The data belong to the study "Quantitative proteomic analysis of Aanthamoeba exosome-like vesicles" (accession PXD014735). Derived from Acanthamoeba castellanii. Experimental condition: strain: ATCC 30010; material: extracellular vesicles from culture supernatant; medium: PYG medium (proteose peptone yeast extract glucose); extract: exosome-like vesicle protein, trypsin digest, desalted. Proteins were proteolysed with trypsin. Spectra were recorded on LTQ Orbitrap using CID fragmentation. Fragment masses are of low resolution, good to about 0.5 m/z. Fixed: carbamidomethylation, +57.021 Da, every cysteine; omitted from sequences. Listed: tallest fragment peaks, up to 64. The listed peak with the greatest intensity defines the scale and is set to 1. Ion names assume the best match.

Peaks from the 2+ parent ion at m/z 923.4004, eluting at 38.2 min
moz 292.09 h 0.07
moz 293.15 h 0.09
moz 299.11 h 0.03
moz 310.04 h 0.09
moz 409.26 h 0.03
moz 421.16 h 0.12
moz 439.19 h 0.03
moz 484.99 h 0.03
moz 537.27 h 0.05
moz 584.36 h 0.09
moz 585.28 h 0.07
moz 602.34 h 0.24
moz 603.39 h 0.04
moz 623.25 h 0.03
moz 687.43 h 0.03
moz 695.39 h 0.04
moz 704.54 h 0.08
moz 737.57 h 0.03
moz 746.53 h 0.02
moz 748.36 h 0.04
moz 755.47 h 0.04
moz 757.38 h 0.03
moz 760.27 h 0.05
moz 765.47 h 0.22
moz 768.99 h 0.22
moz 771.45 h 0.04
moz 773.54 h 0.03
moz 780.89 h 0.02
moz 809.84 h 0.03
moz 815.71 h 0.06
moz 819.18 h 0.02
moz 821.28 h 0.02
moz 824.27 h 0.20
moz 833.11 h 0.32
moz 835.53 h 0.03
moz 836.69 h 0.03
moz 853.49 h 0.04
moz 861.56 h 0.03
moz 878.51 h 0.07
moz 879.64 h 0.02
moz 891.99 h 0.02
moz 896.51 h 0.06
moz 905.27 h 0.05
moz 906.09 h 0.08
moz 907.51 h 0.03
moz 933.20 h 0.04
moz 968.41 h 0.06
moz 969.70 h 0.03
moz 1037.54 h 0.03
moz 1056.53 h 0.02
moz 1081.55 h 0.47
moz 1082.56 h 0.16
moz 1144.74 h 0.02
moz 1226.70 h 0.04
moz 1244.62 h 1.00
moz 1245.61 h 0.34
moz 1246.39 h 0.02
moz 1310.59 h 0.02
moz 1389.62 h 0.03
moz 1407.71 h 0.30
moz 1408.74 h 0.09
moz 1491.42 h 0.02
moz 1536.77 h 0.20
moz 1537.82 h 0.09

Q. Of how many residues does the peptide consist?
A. A total of 15 residues.

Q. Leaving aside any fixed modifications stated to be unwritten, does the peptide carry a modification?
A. None.

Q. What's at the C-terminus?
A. Tyrosine (Y)

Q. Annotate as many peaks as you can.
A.
310.04	y2
439.19	y3
602.34	y4
765.47	y5
878.51	y6
409.26	b4
537.27	b5
853.49	b8
968.41	b9
1081.55	b10
1244.62	b11
1407.71	b12
704.54	b12(2+)
1536.77	b13
768.99	b13(2+)
833.11	b14(2+)
293.15	y2-17
421.16	y3-18
584.36	y4-18
748.36	y5-17
835.53	b8-18
1226.70	b11-18
1389.62	b12-18
603.39	y4 iso1
879.64	y6 iso1
1082.56	b10 iso1
1245.61	b11 iso1
1408.74	b12 iso1
1537.82	b13 iso1

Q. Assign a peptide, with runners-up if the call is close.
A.
#1 HISAQDSNDLYYEQY (confidence 99%)